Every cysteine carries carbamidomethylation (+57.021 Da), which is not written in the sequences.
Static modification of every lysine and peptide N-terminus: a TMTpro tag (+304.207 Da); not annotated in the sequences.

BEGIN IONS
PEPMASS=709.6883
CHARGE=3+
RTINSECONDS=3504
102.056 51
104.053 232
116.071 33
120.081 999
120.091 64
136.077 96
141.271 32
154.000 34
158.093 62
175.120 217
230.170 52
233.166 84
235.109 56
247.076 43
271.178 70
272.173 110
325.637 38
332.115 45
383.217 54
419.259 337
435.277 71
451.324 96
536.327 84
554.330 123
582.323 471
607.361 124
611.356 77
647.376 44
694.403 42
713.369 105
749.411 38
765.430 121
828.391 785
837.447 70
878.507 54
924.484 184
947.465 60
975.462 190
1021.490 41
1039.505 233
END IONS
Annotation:
ion	m/z
y1 +R	175.12
y3 +FI	435.28
y4 +T	536.33
y5 +A	607.36
y7 +ET	837.45
y8 +S	924.48
y9 +D	1039.51
b1 +N	419.26
b2 +Y	582.32
b3 +M	713.37
b4 +D	828.39
b5 +F	975.46
y1-17	158.09
y2-17	271.18
y9-18	1021.49
a2	554.33
a5	947.47
MD internal	247.08
Imm-E	102.06
Imm-M	104.05
Imm-F	120.08
Imm-Y	136.08
Suggested sequence: NYMDFLDSETATFIR (0.99)
Modifications: only the fixed ones; Formula: C89[13C]7H144N20[15N]2O30S; Calculated mass: 2126.0315 Da; Mass error: +5.4 ppm; Matched intensity: 81%; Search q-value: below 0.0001; Source protein: Elongator complex protein 1 (Elp1, Q7TT37); Protein positions: 1120-1134; Species: Mus musculus; Residues whose order the peaks leave open: E9-T10, F13-I14

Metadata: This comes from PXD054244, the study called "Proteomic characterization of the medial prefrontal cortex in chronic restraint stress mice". The origin of the sample is Mus musculus. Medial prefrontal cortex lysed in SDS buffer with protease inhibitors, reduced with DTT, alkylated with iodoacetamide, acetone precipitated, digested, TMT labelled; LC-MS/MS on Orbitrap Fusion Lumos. Conditions of this sample: material: medial prefrontal cortex. enzyme=trypsin. Mass spectrometer: Orbitrap Fusion Lumos.